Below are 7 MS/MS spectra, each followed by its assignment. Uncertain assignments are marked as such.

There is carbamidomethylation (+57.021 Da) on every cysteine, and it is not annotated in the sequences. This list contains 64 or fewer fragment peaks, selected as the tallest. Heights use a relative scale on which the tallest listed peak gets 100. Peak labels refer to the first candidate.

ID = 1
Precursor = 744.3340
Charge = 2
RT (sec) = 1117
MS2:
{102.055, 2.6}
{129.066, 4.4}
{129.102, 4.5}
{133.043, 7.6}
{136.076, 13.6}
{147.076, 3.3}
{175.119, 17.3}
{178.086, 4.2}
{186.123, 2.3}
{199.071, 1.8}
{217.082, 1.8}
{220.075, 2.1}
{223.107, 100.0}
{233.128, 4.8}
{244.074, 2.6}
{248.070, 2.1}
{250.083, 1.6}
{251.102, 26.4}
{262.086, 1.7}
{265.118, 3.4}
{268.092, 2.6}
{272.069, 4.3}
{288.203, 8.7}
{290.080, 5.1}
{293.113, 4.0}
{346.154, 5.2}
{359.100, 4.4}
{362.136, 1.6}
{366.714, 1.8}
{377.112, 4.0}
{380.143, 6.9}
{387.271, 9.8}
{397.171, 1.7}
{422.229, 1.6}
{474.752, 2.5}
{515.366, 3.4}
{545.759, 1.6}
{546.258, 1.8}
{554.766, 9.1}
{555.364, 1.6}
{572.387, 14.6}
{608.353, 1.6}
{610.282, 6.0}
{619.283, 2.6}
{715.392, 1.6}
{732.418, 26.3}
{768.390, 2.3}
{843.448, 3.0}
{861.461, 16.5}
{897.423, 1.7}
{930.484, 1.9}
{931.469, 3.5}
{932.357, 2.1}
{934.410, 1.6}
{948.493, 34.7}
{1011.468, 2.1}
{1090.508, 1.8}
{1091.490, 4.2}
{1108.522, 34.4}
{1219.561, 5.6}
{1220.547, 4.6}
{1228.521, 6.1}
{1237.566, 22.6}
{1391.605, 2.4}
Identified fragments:
- immonium E, 102.055
- immonium C(cam), 133.043
- immonium Y, 136.076
- y1+, 175.119
- int. GK, 186.123
- int. SE-H2O, 199.071
- int. SE, 217.082
- int. CS-CO, 220.075
- a2+, 223.107
- int. CS, 248.070
- b2+, 251.102
- int. EC-CO, 262.086
- int. YE-CO, 265.118
- int. EC-H2O, 272.069
- y2+, 288.203
- int. EC, 290.080
- int. YE, 293.113
- int. CGK, 346.154
- int. ECS-H2O, 359.100
- b3-H2O+, 362.136
- y6++, 366.714
- int. ECS, 377.112
- b3+, 380.143
- y3+, 387.271
- y7-H2O++, 422.229
- y8++, 474.752
- y4+, 515.366
- y9-H2O++, 545.759
- y9-H2O++ isotope, 546.258
- y9++, 554.766
- y5-NH3+, 555.364
- y5+, 572.387
- y10-H2O++, 610.282
- y10++, 619.283
- y6-NH3+, 715.392
- y6+, 732.418
- y7-H2O+, 843.448
- y7+, 861.461
- y8-H2O+, 930.484
- y8-NH3+, 931.469
- y8+, 948.493
- y9-H2O+, 1090.508
- y9-NH3+, 1091.490
- y9+, 1108.522
- y10-H2O+, 1219.561
- y10-NH3+, 1220.547
- y10+, 1237.566
Possible peptides: {"SYECSECGKVIR": 0.99}
PTMs: only the fixed ones
Calculated mass: 1486.6544 Da
Error: -0.7 ppm

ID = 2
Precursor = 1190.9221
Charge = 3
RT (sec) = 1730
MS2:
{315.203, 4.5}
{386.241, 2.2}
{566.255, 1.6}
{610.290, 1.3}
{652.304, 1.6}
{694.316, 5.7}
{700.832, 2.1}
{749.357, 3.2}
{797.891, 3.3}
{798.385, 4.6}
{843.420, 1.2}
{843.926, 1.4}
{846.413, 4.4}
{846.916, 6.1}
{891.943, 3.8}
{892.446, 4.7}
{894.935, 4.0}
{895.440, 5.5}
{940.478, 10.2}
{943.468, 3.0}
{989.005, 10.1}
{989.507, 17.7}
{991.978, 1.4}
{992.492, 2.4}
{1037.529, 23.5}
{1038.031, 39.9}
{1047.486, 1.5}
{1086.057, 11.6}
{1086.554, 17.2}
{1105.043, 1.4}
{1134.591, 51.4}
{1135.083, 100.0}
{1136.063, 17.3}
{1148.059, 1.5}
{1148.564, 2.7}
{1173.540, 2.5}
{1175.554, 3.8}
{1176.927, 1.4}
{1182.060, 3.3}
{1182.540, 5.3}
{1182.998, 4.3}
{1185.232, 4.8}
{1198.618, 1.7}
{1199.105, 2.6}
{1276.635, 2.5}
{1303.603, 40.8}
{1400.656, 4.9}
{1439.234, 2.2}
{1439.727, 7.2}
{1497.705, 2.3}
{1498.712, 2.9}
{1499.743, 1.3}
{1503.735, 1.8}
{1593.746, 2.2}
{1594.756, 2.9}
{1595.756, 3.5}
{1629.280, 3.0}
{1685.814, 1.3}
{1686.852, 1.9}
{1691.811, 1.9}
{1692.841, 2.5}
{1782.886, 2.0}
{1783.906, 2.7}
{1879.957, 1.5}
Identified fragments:
- y3+, 315.203
- y4+, 386.241
- b5+, 566.255
- b11++, 652.304
- b6+, 694.316
- b12++, 700.832
- b13++, 749.357
- b14++, 797.891
- y16++, 843.420
- y16++ isotope, 843.926
- b15++, 846.413
- b15++ isotope, 846.916
- y17++, 891.943
- y17++ isotope, 892.446
- b16++, 894.935
- b16++ isotope, 895.440
- y18++, 940.478
- b17++, 943.468
- y19++, 989.005
- y19++ isotope, 989.507
- b18++, 991.978
- y20++, 1037.529
- y20++ isotope, 1038.031
- b9+, 1047.486
- y21++, 1086.057
- y21++ isotope, 1086.554
- y22++, 1134.591
- b21++, 1148.059
- b21++ isotope, 1148.564
- b10+, 1175.554
- precursor-NH3+++, 1185.232
- y23++, 1198.618
- y12+, 1276.635
- b11+, 1303.603
- b12+, 1400.656
- y27++, 1439.234
- y27++ isotope, 1439.727
- b13+, 1497.705
- b13+ isotope, 1498.712
- b14+, 1594.756
- b14+ isotope, 1595.756
- y16+, 1685.814
- b15+, 1691.811
- y17+, 1782.886
- y18+, 1879.957
Possible peptides: {"GIHEEQPQQQQPPPPPPPPQSPEEGTTYIAPAK": 0.90}
PTMs: none
Calculated mass: 3569.7427 Da
Error: +0.5 ppm

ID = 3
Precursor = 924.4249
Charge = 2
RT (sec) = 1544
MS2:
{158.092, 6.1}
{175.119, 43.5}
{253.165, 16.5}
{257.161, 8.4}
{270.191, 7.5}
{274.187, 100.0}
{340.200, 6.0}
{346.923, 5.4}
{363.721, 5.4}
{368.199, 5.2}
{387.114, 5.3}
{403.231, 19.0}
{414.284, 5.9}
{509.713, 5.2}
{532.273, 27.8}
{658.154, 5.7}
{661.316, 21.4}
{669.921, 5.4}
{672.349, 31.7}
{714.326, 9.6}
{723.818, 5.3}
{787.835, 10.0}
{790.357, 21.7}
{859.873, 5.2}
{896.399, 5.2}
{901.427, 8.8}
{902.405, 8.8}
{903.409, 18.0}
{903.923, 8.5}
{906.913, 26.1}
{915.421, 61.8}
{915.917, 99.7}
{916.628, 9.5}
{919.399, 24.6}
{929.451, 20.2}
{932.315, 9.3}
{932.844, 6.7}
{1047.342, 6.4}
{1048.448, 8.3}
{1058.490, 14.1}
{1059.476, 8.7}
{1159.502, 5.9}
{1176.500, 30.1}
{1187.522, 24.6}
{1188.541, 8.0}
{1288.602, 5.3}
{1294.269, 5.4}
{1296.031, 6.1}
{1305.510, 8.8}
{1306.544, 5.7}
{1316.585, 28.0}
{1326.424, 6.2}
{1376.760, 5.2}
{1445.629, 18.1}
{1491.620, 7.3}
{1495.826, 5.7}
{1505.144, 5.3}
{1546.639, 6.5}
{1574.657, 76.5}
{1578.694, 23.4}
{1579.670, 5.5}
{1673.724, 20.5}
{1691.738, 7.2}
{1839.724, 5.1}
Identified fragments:
- y1-NH3+, 158.092
- y1+, 175.119
- b2-NH3+, 253.165
- y2-NH3+, 257.161
- b2+, 270.191
- y2+, 274.187
- b3-NH3+, 340.200
- y3+, 403.231
- y4+, 532.273
- y5+, 661.316
- b5+, 672.349
- b12++, 787.835
- y6+, 790.357
- precursor-H2O++, 915.421
- precursor-NH3++, 915.917
- y7+, 919.399
- b7+, 929.451
- y8+, 1048.448
- b8+, 1058.490
- y9+, 1176.500
- b9+, 1187.522
- b10+, 1316.585
- b11+, 1445.629
- y11+, 1491.620
- b12+, 1574.657
- b13+, 1673.724
Possible peptides: {"LRSWEQEEEEEEVR": 0.99}
PTMs: none
Calculated mass: 1846.8333 Da
Error: +1.0 ppm

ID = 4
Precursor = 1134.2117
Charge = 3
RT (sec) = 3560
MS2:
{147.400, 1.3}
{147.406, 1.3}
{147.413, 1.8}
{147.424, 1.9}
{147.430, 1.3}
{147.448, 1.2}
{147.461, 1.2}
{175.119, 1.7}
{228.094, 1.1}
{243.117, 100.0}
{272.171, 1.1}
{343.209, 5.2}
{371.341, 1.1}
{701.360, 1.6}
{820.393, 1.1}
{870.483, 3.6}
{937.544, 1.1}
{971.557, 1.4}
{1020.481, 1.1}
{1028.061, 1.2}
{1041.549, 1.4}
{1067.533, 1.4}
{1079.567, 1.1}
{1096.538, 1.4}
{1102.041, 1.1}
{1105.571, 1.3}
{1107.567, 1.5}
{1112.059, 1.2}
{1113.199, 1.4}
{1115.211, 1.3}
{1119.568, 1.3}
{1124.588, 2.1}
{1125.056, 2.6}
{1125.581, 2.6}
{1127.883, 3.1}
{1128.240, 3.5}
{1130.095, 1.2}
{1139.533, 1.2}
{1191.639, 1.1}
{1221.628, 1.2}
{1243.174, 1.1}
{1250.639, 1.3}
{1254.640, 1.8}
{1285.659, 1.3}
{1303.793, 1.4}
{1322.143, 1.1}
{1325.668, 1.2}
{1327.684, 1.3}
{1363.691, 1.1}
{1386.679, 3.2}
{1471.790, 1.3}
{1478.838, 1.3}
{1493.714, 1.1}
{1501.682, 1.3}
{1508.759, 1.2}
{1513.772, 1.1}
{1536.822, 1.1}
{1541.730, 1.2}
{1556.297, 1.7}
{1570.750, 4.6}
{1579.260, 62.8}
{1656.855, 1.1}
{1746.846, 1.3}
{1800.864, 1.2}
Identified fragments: no ion series assigned
Possible peptides: not identified

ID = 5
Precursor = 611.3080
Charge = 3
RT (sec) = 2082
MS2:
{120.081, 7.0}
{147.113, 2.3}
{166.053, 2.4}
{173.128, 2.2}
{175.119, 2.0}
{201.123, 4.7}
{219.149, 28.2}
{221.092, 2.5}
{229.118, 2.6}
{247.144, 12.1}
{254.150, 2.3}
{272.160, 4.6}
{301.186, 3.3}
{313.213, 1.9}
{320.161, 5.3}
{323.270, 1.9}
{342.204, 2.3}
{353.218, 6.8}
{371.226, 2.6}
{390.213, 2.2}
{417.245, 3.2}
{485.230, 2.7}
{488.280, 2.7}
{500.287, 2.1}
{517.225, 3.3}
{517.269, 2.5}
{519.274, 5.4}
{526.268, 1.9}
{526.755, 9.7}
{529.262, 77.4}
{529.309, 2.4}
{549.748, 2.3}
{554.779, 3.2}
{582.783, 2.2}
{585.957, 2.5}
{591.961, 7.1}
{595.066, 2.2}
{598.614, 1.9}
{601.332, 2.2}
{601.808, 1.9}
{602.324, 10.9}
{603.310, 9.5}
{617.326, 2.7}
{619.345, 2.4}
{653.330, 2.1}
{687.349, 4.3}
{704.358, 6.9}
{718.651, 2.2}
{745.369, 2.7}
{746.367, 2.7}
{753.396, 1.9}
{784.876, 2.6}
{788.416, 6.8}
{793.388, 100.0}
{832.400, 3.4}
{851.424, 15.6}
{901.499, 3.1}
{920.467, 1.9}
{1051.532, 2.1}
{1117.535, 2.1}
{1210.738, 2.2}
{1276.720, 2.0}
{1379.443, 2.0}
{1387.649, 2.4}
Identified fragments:
- immonium F, 120.081
- y1+, 175.119
- a2+, 219.149
- b2+, 247.144
- y3+, 417.245
- y4+, 488.280
- y13+++, 529.262
- y5+, 617.326
- y11++, 687.349
- y6+, 746.367
- y13-NH3++, 784.876
- y13++, 793.388
- y9+, 1117.535
Possible peptides: {"FVPDQKEELEEAIER": 0.99}
PTMs: none
Calculated mass: 1830.9000 Da
Error: +1.2 ppm

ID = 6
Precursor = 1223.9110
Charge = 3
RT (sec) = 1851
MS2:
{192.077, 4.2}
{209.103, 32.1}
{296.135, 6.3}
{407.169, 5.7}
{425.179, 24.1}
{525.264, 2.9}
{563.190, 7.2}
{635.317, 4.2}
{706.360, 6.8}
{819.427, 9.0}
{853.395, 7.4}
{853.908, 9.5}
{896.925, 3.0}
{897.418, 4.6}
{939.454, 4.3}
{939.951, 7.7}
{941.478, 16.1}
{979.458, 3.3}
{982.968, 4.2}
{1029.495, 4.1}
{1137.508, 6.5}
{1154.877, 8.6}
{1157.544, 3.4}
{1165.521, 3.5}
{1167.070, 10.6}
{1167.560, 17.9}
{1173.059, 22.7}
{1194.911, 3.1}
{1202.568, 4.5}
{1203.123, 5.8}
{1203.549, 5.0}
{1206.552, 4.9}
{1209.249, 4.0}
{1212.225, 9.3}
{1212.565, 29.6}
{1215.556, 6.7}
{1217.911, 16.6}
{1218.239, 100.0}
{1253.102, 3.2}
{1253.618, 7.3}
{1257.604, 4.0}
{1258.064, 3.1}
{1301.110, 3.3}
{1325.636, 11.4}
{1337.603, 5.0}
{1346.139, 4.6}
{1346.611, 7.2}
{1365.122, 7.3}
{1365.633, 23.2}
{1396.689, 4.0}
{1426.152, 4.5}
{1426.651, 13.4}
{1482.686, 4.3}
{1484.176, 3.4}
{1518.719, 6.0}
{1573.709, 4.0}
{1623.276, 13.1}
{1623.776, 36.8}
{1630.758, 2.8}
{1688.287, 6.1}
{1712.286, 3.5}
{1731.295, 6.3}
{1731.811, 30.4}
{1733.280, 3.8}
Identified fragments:
- b2+, 209.103
- b3+, 296.135
- b4-H2O+, 407.169
- b4+, 425.179
- y4+, 525.264
- b6+, 635.317
- b7+, 706.360
- b8+, 819.427
- b16++, 853.395
- b17++, 896.925
- y18++, 939.454
- y18++ isotope, 939.951
- y8+, 941.478
- b9+, 979.458
- y19++, 982.968
- b20++, 1029.495
- b22++, 1137.508
- y10+, 1157.544
- b11+, 1165.521
- y22++, 1167.070
- b23++, 1173.059
- y23++, 1202.568
- b24-H2O++, 1212.565
- precursor-H2O+++, 1217.911
- precursor-NH3+++, 1218.239
- y24++, 1253.102
- y12+, 1325.636
- b13+, 1337.603
- y26++, 1346.139
- b27++, 1365.122
- b27++ isotope, 1365.633
- y13+, 1396.689
- y27++, 1426.152
- y27++ isotope, 1426.651
- y28++, 1482.686
- y31++, 1623.276
- y31++ isotope, 1623.776
- y33++, 1731.295
Possible peptides: {"AHSEPLALCGETAPRDSPPASEAPASEPGYVNYTK": 0.99}
PTMs: only the fixed ones
Calculated mass: 3668.7053 Da
Error: +1.6 ppm

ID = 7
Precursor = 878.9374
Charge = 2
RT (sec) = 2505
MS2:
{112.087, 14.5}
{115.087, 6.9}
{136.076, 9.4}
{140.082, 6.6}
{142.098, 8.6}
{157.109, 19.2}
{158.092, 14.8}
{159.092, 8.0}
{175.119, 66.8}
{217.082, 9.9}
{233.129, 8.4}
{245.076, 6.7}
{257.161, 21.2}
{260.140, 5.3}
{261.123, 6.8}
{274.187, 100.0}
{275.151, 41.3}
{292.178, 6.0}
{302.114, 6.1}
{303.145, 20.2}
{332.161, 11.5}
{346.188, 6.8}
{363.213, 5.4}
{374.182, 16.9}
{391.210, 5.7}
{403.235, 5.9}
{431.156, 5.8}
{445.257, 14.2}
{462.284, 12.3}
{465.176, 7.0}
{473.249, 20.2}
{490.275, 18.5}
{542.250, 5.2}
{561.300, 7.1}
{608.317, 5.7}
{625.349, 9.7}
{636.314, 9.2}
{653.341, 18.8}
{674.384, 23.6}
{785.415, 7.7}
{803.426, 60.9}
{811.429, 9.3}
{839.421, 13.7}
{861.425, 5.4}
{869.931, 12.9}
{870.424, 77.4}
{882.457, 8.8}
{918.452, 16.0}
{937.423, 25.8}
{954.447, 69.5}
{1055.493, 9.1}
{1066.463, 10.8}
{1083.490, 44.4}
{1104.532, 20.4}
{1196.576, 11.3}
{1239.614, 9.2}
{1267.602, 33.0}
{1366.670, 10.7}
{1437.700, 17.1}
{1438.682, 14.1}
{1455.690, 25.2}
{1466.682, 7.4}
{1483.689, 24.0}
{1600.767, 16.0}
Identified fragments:
- immonium R-NH3, 112.087
- immonium Y, 136.076
- y1-H2O+, 157.109
- y1-NH3+, 158.092
- immonium W, 159.092
- y1+, 175.119
- int. SE, 217.082
- int. DE, 245.076
- y2-NH3+, 257.161
- y2+, 274.187
- a2+, 292.178
- int. WD, 302.114
- b2-NH3+, 303.145
- a3+, 363.213
- b3-NH3+, 374.182
- b3+, 391.210
- y3+, 403.235
- int. WDE, 431.156
- a4+, 462.284
- int. YWD, 465.176
- b4-NH3+, 473.249
- b4+, 490.275
- b8++, 542.250
- y5+, 561.300
- a5+, 625.349
- b5-NH3+, 636.314
- b5+, 653.341
- y6+, 674.384
- y7-H2O+, 785.415
- y7+, 803.426
- a6+, 811.429
- b6+, 839.421
- precursor-H2O++, 869.931
- precursor-NH3++, 870.424
- y8+, 918.452
- b7-NH3+, 937.423
- b7+, 954.447
- a8+, 1055.493
- b8-NH3+, 1066.463
- b8+, 1083.490
- y9+, 1104.532
- b9+, 1196.576
- a10+, 1239.614
- b10+, 1267.602
- y11+, 1366.670
- y12+, 1437.700
- a12+, 1455.690
- b12+, 1483.689
- y13+, 1600.767
Possible peptides: {"RYAVYWDELASEVR": 0.99}
PTMs: none
Calculated mass: 1755.8580 Da
Error: +1.3 ppm

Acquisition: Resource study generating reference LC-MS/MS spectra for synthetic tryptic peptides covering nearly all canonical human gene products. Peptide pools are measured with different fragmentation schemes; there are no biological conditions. How were the ions fragmented? By HCD. Source: synthetic peptides.